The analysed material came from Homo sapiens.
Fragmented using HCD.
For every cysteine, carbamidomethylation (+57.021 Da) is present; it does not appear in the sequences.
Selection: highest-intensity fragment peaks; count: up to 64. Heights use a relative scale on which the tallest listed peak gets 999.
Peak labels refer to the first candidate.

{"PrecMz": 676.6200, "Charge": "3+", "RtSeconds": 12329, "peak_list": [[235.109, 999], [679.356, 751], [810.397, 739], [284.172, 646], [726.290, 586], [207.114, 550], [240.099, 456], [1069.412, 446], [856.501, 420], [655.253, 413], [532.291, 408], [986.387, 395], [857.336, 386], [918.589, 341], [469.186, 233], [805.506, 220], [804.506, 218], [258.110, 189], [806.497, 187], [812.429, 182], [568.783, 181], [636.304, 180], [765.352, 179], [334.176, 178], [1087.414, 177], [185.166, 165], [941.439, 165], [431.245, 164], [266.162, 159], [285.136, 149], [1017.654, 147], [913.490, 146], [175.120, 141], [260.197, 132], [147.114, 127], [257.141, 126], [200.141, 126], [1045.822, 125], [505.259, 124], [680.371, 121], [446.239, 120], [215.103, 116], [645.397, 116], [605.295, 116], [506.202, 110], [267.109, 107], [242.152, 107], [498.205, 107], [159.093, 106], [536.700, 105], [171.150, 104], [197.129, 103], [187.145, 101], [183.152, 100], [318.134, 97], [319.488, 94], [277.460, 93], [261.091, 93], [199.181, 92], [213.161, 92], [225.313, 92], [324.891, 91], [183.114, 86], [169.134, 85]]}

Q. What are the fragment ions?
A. y1 +K (147.114); y2 +H (284.172); y3 +F (431.245); y4 +T (532.291); y5 +F (679.356); y6 +M (810.397); y7 +M (941.439); b2 +[Acetyl]-SQ (258.110); b5 +MEH (655.253); b6 +A (726.290); b7 +M (857.336); b8 +E (986.387); b9 +T (1087.414); y2-H2O (266.162); b2-H2O (240.099); b9-H2O (1069.412); internal-FH-CO (257.141); internal-ME (261.091); internal-EH (267.109); internal-FH (285.136); internal-MEHA (469.186)

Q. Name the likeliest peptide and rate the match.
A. [Acetyl]-SQMEHAMETMMFTFHK
Confidence: high

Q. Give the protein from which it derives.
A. Protein S100-A10 (S100A10, P60903), residues 3 to 18.

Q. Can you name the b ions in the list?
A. b2, b5, b6, b7, b8 and b9.